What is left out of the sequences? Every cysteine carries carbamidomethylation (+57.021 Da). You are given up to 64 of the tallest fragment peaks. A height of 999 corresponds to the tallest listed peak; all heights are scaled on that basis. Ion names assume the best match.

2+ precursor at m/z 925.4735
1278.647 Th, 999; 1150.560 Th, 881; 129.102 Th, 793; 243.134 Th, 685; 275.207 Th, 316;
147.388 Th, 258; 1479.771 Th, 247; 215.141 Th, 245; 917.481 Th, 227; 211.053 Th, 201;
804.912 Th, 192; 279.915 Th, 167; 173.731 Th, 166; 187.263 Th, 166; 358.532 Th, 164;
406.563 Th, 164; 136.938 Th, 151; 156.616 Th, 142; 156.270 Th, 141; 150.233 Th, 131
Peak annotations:
  129.102 y1-H2O
  215.141 a2
  243.134 b2
  275.207 y2
  1150.560 y10
  1278.647 y11
Top candidate: LEESLKDDSLTESQKK 90%
Modified residues: none
Elemental formula: C77H132N20O32
Mass error: +0.4 ppm
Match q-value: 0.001

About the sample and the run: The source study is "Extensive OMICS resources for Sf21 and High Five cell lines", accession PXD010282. Species in the dataset: Spodoptera frugiperda and Trichoplusia ni. Experimental condition: strain: High Five; material: cells; extract: tryptic peptides, high pH reversed-phase prefractionated; method: MaxQuant Andromeda peak list, HCD FTMS. Enzymatic digestion was performed using trypsin. Where isotope peaks gave a fragment's charge, it was converted to its singly charged m/z.